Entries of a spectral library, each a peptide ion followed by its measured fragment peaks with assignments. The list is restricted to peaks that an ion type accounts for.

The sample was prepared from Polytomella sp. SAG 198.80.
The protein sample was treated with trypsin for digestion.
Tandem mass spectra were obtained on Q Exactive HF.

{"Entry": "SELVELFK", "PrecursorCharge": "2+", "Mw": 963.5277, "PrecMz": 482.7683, "masses": [189.086, 217.080, 294.177, 342.200, 407.268, 536.305, 635.373, 748.454, 877.502], "heights": [145, 140, 89, 116, 63, 230, 411, 999, 75], "annotation": ["a2", "b2", "y2", "ELV internal", "y3", "y4", "y5", "y6", "y7"]}
ID confidence: 0.99

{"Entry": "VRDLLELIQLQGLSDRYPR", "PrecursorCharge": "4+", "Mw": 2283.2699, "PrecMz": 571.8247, "masses": [120.081, 242.149, 272.172, 482.253, 484.290, 537.279, 537.775, 546.284, 591.334, 597.370, 602.824, 658.339, 666.853, 723.394, 726.414, 776.362, 779.935, 811.498, 839.495, 924.583, 945.483, 952.579], "heights": [54, 37, 41, 60, 39, 56, 64, 215, 46, 114, 433, 386, 876, 251, 999, 105, 136, 117, 820, 61, 364, 119], "annotation": ["b2-17^2", "IQ internal", "y2", "y8^2", "b4", "y9-18^2", "y9-18^2 13C", "y9^2", "y4", "b5", "y10^2", "y11-17^2", "y11^2", "y12^2", "b6", "y6-17", "y13^2", "a7", "b7", "a8", "y8-18", "b8"]}
ID confidence: 0.99